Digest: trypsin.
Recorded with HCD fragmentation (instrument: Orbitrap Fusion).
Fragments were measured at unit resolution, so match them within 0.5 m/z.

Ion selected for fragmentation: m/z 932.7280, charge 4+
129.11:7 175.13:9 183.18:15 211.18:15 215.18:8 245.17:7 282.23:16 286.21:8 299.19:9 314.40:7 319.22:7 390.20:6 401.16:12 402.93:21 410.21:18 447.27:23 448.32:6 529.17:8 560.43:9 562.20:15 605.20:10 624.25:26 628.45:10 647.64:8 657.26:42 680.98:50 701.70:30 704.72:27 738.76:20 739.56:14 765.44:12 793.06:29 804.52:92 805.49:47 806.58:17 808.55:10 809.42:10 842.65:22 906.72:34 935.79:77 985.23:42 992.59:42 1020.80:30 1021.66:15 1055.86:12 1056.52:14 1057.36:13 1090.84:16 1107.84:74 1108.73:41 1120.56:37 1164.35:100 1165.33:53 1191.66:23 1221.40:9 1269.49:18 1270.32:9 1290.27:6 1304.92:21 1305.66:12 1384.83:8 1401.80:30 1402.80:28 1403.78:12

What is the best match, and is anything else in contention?
REDQKETVQGAVQDVEGVAACLPLAQSTPFLGAGSR, near certain

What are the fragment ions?
175.13: y1, 319.22: y3, 390.20: y4, 447.27: y5, 560.43: y6, 804.52: y8, 402.93: y8(2+), 992.59: y10, 1120.56: y11, 1191.66: y12, 1401.80: y14, 701.70: y14(2+), 286.21: b2, 401.16: b3, 529.17: b4, 793.06: b14(2+), 842.65: b15(2+), 935.79: b17(2+), 985.23: b18(2+), 1020.80: b19(2+), 680.98: b19(3+), 704.72: b20(3+), 1107.84: b21(2+), 738.76: b21(3+), 1164.35: b22(2+), 1269.49: b24(2+), 1304.92: b25(2+), 245.17: y2-NH3, 215.18: y5-H2O(2+), 1384.83: y14-NH3, 129.11: a1, 657.26: b18(3+) or b5, 448.32: y5 M+1, 805.49: y8 M+1, 1402.80: y14 M+1

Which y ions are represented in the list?
y1, y3, y4, y5, y6, y8, y10, y11, y12 and y14.